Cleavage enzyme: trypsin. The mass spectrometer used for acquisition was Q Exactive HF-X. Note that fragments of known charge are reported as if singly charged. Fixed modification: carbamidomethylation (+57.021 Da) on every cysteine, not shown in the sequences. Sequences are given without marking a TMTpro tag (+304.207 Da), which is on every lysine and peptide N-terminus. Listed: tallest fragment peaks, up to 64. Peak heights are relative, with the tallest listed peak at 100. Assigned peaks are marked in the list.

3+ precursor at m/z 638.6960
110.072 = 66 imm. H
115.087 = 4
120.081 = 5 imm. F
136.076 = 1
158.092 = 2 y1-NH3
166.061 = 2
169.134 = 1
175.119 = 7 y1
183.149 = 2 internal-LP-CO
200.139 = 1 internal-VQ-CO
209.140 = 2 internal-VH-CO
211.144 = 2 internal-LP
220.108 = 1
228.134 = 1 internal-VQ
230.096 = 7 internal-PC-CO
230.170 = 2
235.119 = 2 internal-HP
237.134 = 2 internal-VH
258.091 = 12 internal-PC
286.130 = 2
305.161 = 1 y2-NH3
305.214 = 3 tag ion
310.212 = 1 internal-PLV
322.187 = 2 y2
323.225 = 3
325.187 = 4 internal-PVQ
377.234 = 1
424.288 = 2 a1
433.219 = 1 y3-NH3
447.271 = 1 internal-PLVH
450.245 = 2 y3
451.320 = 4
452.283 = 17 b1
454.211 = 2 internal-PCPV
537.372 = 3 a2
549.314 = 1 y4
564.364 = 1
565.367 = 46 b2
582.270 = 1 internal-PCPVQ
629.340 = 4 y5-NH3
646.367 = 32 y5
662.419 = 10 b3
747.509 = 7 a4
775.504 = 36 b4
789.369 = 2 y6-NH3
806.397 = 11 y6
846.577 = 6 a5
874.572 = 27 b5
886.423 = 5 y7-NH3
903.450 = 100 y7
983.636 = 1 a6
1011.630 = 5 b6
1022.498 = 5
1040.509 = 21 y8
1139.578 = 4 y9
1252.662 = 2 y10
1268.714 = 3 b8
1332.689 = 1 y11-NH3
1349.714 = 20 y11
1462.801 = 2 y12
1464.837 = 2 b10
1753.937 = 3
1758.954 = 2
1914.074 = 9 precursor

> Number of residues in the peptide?
The peptide has 13 residues.

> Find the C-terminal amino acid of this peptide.
The residue is arginine (R).

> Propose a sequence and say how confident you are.
FLPLVHPCPVQFR
P(correct): 0.99